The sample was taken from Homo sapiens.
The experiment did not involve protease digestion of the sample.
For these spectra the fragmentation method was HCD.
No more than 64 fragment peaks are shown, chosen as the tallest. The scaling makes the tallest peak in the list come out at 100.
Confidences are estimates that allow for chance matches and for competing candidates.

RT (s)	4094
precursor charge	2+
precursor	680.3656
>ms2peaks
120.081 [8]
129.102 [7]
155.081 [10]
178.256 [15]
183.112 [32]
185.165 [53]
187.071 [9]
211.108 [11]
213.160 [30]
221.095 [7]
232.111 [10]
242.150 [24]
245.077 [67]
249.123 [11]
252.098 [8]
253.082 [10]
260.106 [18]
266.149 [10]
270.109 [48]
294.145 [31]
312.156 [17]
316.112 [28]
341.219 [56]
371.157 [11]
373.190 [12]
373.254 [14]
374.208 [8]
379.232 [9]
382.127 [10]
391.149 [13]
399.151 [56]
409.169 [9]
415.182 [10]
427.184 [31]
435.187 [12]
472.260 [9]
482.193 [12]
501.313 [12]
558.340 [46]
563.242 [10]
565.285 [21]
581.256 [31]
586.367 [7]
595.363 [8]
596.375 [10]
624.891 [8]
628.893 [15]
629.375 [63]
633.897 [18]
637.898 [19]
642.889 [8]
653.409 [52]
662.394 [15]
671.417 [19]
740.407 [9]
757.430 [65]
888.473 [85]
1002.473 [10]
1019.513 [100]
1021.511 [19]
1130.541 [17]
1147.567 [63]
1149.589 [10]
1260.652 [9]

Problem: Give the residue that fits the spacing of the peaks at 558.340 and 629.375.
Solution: The residue matching the gap of 71.035 is alanine (A), residue mass 71.037.

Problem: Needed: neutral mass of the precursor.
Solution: With 1.00728 as the proton mass, (m/z − 1.00728) × 2 = 1358.717 Da.

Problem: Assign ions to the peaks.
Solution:
| m/z | ion |
|---|---|
| 1019.513 | y9 |
| 888.473 | y8 |
| 757.430 | y7 |
| 629.375 | y6 |
| 1147.567 | y10 |
| 341.219 | b3 |
| 185.165 | a2 |
| 558.340 | y5 |
| 213.160 | b2 |
| 242.150 | int. LQ |
| 260.106 | int. QM |
| 1130.541 | y10-NH3 |
| 373.254 | y3 |
| 391.149 | int. QMM |
| 501.313 | y4 |
| 373.190 | int. LQM |
| 1002.473 | y9-NH3 |
| 232.111 | int. QM-CO |
| 740.407 | y7-NH3 |
| 1260.652 | y11 |
| 472.260 | b4 |

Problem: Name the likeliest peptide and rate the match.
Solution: VLQMMQAGQRVV
Match confidence: 99%

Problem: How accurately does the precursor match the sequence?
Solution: The theoretical value, m/z 680.3654, yields a relative error of +0.3 ppm.

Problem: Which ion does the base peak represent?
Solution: The ion y9 accounts for m/z 1019.513: the last 9 residues (MMQAGQRVV), charge 1+.